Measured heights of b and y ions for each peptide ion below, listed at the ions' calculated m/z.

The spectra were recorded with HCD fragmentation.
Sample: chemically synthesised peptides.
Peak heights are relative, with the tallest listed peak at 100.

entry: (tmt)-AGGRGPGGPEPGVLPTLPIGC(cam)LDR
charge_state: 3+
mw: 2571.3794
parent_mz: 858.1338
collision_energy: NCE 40
mz: [175.119, 286.179, 290.146, 301.207, 314.690, 358.229, 391.727, 403.230, 415.250, 415.713, 420.238, 468.764, 472.255, 533.286, 563.261, 571.351, 581.812, 610.323, 620.282, 628.373, 659.857, 716.399, 733.366, 764.925, 782.447, 815.449, 830.419, 839.469, 871.991, 920.518, 936.521, 943.503, 1001.525, 1044.551, 1065.564, 1136.597, 1141.603, 1162.617, 1199.641, 1219.638, 1254.688, 1318.707, 1353.756, 1410.777, 1431.791, 1507.830, 1733.925]
rel_int: [59, 6, 4, 7, 2, 3, 3, 4, 3, 7, 8, 8, 2, 53, 3, 6, 12, 91, 18, 3, 69, 45, 9, 4, 2, 15, 82, 4, 5, 1, 2, 16, 1, 18, 22, 5, 100, 3, 4, 12, 18, 8, 3, 4, 6, 19, 1]
label: ["y1", "b4++", "y2", "b1", "b5++", "b2", "b7++", "y3", "b3", "y7++", "b8++", "b9++", "y8++", "b10++", "y4", "b4", "b11++", "b12++", "y5", "b5", "b13++", "b14++", "y6", "b15++", "b7", "b16++", "y7", "b8", "b17++", "b18++", "b9", "y8", "y20++", "y9", "b10", "y23++", "y10", "b11", "b23++", "b12", "y11", "b13", "y12", "y13", "b14", "y14", "y16"]

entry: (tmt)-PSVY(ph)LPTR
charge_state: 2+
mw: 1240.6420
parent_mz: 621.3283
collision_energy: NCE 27
mz: [175.119, 276.167, 373.219, 414.255, 486.303, 513.323, 729.333, 756.353, 828.402, 869.437, 915.434]
rel_int: [100, 7, 21, 9, 4, 12, 9, 12, 8, 39, 7]
label: ["y1", "y2", "y3", "b2", "y4", "b3", "y5", "b4", "y6", "b5", "y7"]

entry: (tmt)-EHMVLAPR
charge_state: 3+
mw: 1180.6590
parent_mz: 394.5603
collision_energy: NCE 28
mz: [175.119, 228.650, 248.639, 272.172, 314.160, 343.209, 359.213, 363.694, 412.234, 420.236, 456.293, 496.272, 555.361, 627.312, 686.402, 726.381]
rel_int: [7, 2, 30, 12, 27, 24, 19, 17, 1, 3, 94, 100, 45, 22, 9, 4]
label: ["y1", "y4++", "b2++", "y2", "b3++", "y3", "b1", "b4++", "y7++", "b5++", "y4", "b2", "y5", "b3", "y6", "b4"]

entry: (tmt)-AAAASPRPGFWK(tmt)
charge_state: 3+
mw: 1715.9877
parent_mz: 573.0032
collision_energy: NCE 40
mz: [301.207, 372.244, 376.276, 427.756, 432.252, 443.282, 504.793, 510.303, 514.319, 558.829, 562.355, 578.327, 601.351, 602.345, 637.864, 671.367, 673.383, 698.403, 708.901, 709.423, 766.445, 854.505, 863.498, 1116.652, 1274.721, 1345.758, 1416.795]
rel_int: [46, 41, 60, 29, 14, 63, 3, 1, 83, 13, 55, 4, 85, 27, 8, 5, 13, 5, 26, 44, 40, 3, 100, 6, 3, 3, 1]
label: ["b1", "b2", "y1", "b7++", "y5++", "b3", "b9++", "y6++", "b4", "y7++", "y2", "b10++", "b5", "y8++", "y9++", "b11++", "y10++", "b6", "y11++", "y3", "y4", "b7", "y5", "y7", "y9", "y10", "y11"]

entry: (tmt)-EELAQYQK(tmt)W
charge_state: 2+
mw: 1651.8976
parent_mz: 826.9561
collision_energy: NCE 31
mz: [359.213, 488.255, 562.355, 601.339, 672.377, 690.414, 724.911, 800.435, 853.477, 963.498, 981.536, 1052.573, 1091.557, 1165.657, 1294.699]
rel_int: [52, 96, 56, 74, 68, 46, 82, 100, 58, 48, 43, 62, 54, 38, 45]
label: ["b1", "b2", "y2", "b3", "b4", "y3", "b8++", "b5", "y4", "b6", "y5", "y6", "b7", "y7", "y8"]

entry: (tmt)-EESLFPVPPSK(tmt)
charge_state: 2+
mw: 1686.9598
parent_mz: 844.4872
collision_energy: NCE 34
mz: [359.213, 376.276, 463.308, 488.255, 560.361, 575.287, 657.413, 688.371, 756.482, 835.440, 853.534, 932.493, 1000.603, 1031.561, 1200.719]
rel_int: [6, 5, 2, 8, 8, 13, 100, 28, 3, 47, 26, 6, 7, 22, 1]
label: ["b1", "y1", "y2", "b2", "y3", "b3", "y4", "b4", "y5", "b5", "y6", "b6", "y7", "b7", "y9"]

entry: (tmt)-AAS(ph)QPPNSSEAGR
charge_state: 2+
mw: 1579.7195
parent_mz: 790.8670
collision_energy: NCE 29
mz: [175.119, 232.140, 301.207, 303.178, 372.244, 432.220, 519.252, 539.243, 606.284, 667.301, 817.380, 914.433, 1042.491, 1209.490]
rel_int: [11, 4, 27, 28, 34, 4, 7, 6, 9, 10, 10, 100, 35, 6]
label: ["y1", "y2", "b1", "y3", "b2", "y4", "y5", "b3", "y6", "b4", "y8", "y9", "y10", "y11"]

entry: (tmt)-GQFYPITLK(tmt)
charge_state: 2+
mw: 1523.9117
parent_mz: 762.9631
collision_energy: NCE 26
mz: [287.192, 376.276, 400.776, 415.250, 489.360, 562.319, 590.407, 703.492, 725.382, 800.544, 822.435, 935.519, 963.608, 1036.567, 1110.676, 1149.651, 1238.735]
rel_int: [9, 33, 1, 24, 14, 35, 24, 5, 84, 100, 3, 16, 25, 11, 16, 13, 4]
label: ["b1", "y1", "y5++", "b2", "y2", "b3", "y3", "y4", "b4", "y5", "b5", "b6", "y6", "b7", "y7", "b8", "y8"]

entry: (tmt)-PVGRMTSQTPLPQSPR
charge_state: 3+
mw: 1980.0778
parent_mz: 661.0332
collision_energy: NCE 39
mz: [175.119, 272.172, 292.661, 320.211, 359.204, 426.291, 543.800, 584.315, 594.324, 642.850, 697.399, 699.392, 778.404, 794.452, 811.948, 855.464, 895.500, 903.990, 1110.590]
rel_int: [43, 29, 21, 21, 14, 14, 36, 93, 50, 21, 7, 79, 7, 100, 14, 14, 14, 21, 7]
label: ["y1", "y2", "y5++", "b4++", "y3", "b2", "b8++", "y5", "b9++", "b10++", "y6", "b11++", "y14++", "y7", "b13++", "b14++", "y8", "b15++", "y10"]

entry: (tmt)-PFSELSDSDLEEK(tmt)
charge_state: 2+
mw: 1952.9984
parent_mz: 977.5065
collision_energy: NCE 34
mz: [376.276, 505.318, 561.323, 634.361, 747.445, 862.472, 890.482, 949.504, 1005.509, 1064.531, 1092.541, 1207.568, 1320.652, 1393.690, 1578.737]
rel_int: [100, 52, 17, 23, 57, 14, 11, 50, 35, 17, 4, 24, 4, 9, 3]
label: ["y1", "y2", "b3", "y3", "y4", "y5", "b6", "y6", "b7", "y7", "b8", "b9", "b10", "y10", "b12"]

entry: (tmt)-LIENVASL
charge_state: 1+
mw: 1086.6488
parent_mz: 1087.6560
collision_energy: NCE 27
mz: [343.254, 456.338, 585.381, 699.424, 745.409, 798.492, 869.529, 956.561]
rel_int: [24, 36, 42, 55, 2, 100, 77, 43]
label: ["b1", "b2", "b3", "b4", "y7", "b5", "b6", "b7"]

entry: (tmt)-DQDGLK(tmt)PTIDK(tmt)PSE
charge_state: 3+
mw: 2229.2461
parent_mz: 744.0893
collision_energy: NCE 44
mz: [148.060, 235.092, 332.145, 345.197, 473.256, 558.327, 588.283, 606.853, 645.304, 657.377, 689.403, 713.919, 758.388, 771.432, 804.430, 821.993, 917.514, 1018.562, 1115.615]
rel_int: [4, 18, 27, 100, 19, 18, 89, 1, 46, 6, 38, 1, 26, 14, 5, 1, 3, 1, 11]
label: ["y1", "y2", "y3", "b1", "b2", "b6++", "b3", "b7++", "b4", "b8++", "y4", "b9++", "b5", "b10++", "y5", "y11++", "y6", "y7", "y8"]

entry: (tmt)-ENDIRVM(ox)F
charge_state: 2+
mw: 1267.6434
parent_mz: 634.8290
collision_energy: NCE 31
mz: [166.086, 313.122, 359.213, 412.190, 429.238, 473.256, 478.772, 552.289, 588.283, 681.375, 701.367, 796.402, 910.445]
rel_int: [2, 3, 4, 1, 8, 2, 2, 5, 100, 47, 4, 1, 3]
label: ["y1", "y2", "b1", "y3", "b5++", "b2", "b6++", "b7++", "b3", "y5", "b4", "y6", "y7"]

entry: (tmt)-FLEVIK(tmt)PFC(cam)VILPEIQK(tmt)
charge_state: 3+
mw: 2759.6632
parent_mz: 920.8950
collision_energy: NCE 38
mz: [376.276, 377.239, 422.260, 490.323, 504.334, 594.891, 617.418, 619.365, 643.418, 716.952, 718.434, 746.461, 796.967, 831.518, 843.514, 846.502, 903.044, 956.598, 959.586, 965.584, 1022.126, 1069.682, 1071.660, 1072.633, 1168.750, 1188.776, 1192.723, 1328.781, 1572.902]
rel_int: [39, 35, 7, 19, 30, 59, 26, 44, 3, 15, 33, 6, 53, 21, 100, 44, 33, 21, 15, 5, 2, 10, 1, 2, 3, 8, 1, 2, 4]
label: ["y1", "b1", "y5++", "b2", "y2", "b6++", "y3", "b3", "b7++", "b8++", "b4", "y4", "b9++", "b5", "y5", "b10++", "b11++", "y6", "b12++", "y12++", "y13++", "y7", "y14++", "b14++", "y8", "b6", "y16++", "y9", "y11"]